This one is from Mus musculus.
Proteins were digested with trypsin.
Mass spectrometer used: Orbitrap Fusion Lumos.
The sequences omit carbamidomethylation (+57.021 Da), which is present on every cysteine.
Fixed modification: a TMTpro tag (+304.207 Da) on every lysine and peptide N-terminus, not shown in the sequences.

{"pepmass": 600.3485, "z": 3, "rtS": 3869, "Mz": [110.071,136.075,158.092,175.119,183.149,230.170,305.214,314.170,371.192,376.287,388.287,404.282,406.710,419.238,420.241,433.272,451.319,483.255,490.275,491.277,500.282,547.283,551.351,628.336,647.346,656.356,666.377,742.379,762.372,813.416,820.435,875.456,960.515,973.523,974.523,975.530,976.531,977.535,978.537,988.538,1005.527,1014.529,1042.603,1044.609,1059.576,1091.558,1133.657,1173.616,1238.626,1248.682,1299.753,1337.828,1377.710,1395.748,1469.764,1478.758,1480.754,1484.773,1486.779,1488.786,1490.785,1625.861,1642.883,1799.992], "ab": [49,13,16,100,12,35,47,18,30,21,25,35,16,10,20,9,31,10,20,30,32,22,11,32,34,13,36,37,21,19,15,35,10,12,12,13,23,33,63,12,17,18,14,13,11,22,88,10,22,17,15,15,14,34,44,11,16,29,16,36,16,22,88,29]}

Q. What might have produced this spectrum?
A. VFN(+0.98)GSGKPIDR
Conf.: 99%

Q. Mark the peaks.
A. 175.119 = y1, 500.282 = y4, 1133.657 = y8, 1248.682 = y9, 1395.748 = y10, 404.282 = b1, 551.351 = b2, 666.377 = b3, 1299.753 = b7, 158.092 = y1-NH3, 483.255 = y4-NH3, 376.287 = a1, 305.214 = whole tag

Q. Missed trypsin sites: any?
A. No.

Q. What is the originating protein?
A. V-type proton ATPase subunit B, brain isoform (Atp6v1b2, P62814), residues 131 to 141.

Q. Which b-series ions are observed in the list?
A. b1, b2, b3 and b7.

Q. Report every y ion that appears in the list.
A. y1, y4, y8, y9 and y10.